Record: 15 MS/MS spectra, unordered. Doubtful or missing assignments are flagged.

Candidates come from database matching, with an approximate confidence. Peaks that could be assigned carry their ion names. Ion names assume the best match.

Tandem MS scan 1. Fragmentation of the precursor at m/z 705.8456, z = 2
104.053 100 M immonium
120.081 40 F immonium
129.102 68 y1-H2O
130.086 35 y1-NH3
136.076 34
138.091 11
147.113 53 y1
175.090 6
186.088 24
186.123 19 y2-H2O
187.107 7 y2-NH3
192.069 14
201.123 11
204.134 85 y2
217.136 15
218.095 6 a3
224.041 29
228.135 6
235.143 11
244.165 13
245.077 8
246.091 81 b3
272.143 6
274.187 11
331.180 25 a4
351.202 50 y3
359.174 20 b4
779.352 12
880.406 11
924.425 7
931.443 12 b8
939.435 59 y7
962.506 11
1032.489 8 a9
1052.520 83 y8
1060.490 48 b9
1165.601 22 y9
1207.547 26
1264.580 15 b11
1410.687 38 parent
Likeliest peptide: GGMILC[+71.0371]REEFGK - 90%

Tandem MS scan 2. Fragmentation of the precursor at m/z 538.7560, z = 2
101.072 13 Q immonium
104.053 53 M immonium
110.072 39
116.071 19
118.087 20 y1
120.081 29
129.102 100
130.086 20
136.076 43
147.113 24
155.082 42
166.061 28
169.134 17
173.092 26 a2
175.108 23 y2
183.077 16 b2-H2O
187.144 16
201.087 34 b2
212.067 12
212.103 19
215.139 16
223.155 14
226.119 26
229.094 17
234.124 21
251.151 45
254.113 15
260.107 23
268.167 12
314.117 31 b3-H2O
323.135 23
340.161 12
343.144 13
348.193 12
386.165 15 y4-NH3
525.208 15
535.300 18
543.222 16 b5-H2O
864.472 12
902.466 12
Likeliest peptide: EAMQTINNGV - 90%
Stretches of unproven order: E1-A2, M3-N8

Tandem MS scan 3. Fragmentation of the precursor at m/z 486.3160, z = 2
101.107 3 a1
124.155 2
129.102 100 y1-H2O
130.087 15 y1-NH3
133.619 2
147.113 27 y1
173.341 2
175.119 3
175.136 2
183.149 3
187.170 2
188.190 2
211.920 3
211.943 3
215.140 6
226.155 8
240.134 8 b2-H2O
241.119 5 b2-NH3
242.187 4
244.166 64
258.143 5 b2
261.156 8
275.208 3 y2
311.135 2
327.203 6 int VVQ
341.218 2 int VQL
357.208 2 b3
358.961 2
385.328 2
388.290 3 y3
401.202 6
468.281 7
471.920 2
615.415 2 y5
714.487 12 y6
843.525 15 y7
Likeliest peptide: KEVVQLKK - 99%
Stretches of unproven order: V4-Q5

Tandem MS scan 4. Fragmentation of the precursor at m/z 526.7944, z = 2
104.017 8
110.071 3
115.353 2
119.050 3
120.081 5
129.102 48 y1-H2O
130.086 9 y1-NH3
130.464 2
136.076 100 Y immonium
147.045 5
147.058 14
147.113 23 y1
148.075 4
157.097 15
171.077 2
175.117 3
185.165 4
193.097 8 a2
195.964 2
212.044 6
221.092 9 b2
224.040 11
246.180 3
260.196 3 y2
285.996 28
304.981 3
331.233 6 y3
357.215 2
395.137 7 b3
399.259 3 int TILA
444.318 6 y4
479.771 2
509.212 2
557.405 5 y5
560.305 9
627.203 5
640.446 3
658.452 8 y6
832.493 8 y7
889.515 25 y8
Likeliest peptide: YGC[+71.0371]TILAIK - 90%

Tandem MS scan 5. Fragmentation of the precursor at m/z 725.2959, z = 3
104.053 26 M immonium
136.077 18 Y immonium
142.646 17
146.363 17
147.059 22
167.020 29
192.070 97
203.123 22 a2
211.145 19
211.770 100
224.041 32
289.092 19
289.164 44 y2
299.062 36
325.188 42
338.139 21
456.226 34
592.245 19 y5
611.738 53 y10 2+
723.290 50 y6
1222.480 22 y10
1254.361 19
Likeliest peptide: VMDSQEYVPNNC[+71.0371]MMGDNR - 60%

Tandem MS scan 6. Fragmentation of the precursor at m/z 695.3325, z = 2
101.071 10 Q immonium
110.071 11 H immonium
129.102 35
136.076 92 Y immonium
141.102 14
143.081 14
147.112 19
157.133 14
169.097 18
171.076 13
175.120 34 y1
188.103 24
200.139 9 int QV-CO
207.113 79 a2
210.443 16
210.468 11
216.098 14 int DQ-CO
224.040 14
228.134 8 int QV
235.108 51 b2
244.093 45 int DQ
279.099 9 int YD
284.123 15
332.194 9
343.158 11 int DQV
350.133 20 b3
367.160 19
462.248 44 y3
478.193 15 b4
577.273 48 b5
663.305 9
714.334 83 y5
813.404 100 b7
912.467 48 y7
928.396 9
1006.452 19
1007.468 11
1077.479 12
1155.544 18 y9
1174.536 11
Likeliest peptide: AYDQVVHDIC[+71.0371]R - 90%

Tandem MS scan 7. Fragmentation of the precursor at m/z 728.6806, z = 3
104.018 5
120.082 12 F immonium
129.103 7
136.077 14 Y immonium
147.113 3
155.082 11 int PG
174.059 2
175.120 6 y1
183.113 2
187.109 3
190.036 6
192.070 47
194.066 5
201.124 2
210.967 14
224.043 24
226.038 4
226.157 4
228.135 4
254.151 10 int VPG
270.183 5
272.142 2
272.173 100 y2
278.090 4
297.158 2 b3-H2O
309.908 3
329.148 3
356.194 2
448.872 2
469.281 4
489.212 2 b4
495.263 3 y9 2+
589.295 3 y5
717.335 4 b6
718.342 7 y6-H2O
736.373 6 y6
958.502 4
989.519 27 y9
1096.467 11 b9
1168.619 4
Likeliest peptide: ADKC[+71.0371]DIYTDVPGVFTTDPR - 90%

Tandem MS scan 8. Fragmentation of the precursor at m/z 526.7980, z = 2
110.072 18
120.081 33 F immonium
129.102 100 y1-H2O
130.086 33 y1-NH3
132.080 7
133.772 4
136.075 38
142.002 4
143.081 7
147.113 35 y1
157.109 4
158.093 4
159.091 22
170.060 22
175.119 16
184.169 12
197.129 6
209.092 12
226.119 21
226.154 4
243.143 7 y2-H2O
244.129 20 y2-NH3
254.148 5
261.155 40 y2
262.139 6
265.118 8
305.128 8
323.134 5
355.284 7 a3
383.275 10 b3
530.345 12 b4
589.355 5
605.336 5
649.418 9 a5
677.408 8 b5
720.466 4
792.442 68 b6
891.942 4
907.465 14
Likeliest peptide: RIIFFDNK - 99%
Stretches of unproven order: R1-I3

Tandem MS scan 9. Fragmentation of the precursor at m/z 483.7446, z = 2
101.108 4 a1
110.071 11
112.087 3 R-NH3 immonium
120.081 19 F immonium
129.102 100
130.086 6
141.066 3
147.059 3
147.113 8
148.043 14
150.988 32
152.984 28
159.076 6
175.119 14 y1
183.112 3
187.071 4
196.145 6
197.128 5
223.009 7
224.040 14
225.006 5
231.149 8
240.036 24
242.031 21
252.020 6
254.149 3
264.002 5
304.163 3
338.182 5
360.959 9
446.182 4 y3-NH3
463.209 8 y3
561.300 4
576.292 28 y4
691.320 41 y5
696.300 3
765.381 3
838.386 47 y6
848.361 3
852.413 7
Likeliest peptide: KFDIC[+71.0371]NR - 90%

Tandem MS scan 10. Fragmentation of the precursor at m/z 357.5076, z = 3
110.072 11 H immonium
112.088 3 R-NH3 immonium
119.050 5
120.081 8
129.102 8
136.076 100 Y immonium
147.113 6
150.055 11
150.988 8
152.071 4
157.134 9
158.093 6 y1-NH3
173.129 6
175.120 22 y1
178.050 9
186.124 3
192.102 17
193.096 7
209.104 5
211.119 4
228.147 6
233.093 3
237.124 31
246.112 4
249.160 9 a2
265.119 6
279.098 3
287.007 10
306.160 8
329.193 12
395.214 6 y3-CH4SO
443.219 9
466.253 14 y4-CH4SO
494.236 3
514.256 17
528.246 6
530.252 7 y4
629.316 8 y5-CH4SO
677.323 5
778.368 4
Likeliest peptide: LYTYAHM(ox)R - 85% or LYTYAH(ox)MR - 5%
Positional isomers that this scan does not fully resolve.
Stretches of unproven order: L1-Y4, A5-M7

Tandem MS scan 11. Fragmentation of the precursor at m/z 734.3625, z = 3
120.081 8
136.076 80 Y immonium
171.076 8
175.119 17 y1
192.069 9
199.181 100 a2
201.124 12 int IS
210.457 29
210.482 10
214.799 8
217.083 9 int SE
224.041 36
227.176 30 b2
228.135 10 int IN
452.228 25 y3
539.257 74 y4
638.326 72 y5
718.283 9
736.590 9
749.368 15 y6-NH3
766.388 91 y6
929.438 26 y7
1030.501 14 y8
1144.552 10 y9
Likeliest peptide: LISEGSLEDINTYQVSYNR - 99%
Stretches of unproven order: S3-I10, Y17-N18

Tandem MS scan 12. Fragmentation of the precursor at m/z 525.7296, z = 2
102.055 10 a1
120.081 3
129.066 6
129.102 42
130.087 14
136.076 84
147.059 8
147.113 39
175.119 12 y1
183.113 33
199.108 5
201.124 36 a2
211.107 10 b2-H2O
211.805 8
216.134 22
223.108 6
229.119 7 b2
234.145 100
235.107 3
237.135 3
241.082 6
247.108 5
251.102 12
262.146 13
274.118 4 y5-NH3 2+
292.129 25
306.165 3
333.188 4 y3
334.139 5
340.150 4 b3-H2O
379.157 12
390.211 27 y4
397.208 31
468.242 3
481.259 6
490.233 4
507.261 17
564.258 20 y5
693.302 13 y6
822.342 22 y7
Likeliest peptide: EVEEC[+71.0371]GASR - 90%

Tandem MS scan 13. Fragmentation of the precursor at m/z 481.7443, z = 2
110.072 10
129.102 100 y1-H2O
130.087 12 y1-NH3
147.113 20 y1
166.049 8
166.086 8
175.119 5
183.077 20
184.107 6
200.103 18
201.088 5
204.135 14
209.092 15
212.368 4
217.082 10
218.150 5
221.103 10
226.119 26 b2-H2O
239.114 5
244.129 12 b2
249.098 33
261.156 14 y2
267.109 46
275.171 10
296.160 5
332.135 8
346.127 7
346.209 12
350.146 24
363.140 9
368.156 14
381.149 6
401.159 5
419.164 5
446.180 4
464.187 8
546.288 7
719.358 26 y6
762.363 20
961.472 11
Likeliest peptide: DKSEELNK - 90%
Stretches of unproven order: D1-K2, S3-L6

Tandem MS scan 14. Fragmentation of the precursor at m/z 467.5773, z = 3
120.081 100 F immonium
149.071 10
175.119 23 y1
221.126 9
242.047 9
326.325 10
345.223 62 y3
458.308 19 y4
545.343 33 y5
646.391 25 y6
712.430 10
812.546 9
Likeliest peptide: GGTFGSFTTSIGLR - 90%
Stretches of unproven order: G1-T8, G12-L13

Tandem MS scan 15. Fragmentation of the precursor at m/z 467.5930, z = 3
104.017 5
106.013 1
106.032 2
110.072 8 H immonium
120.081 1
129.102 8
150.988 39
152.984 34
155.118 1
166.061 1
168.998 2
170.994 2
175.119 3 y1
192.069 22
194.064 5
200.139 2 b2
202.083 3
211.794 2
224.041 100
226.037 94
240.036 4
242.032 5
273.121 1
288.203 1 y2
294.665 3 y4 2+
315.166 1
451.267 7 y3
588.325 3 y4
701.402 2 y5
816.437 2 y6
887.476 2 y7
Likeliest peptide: KASNLADIHYIR - 90%
Stretches of unproven order: K1-A2, S3-L5

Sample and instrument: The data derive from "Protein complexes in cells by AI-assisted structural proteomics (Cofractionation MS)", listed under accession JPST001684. Organism of origin: Bacillus subtilis subsp. subtilis str. 168. B. subtilis 168 cells crosslinked in cell with DSSO or untreated, lysed, native size-exclusion co-fractionation, trypsin digestion, C18 cleanup; label-free LC-MS/MS on Q Exactive HF with Ultimate 3000, 90 min gradient; MaxQuant peak lists. Digestion was done with trypsin.